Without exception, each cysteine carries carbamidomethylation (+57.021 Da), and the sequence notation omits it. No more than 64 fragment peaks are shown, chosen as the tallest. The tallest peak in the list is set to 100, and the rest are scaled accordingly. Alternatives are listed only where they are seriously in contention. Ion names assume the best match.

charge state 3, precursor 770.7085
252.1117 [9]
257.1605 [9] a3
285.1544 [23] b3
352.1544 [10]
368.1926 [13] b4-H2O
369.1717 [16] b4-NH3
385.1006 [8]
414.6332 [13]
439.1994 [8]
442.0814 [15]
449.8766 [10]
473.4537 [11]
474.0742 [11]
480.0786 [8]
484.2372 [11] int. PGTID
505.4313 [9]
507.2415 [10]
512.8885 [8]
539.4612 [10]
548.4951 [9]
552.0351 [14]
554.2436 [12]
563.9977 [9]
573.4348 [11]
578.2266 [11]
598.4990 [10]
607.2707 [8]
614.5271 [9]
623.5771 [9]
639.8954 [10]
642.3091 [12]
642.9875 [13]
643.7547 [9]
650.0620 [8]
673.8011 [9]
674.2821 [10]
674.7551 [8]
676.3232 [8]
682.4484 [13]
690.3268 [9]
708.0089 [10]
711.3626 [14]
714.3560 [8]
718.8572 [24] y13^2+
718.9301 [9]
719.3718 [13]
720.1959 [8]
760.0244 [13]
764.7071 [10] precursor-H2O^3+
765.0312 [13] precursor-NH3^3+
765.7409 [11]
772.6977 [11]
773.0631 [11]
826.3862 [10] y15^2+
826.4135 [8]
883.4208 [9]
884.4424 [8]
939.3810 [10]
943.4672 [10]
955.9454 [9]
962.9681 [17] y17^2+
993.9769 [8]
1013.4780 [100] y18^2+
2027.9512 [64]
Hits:
* NGITCLNTPGTIDSDYRGEVK: 60%

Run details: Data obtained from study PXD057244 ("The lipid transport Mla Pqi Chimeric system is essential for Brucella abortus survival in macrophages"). Material from Brucella abortus was analysed. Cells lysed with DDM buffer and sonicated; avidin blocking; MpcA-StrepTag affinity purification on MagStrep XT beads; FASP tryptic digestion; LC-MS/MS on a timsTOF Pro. Sample details: material: cell lysate; extract: Strep-tag affinity pull-down of MpcA (MagStrep XT beads). Proteolysis was carried out with trypsin. Tandem mass spectra were obtained on timsTOF Pro.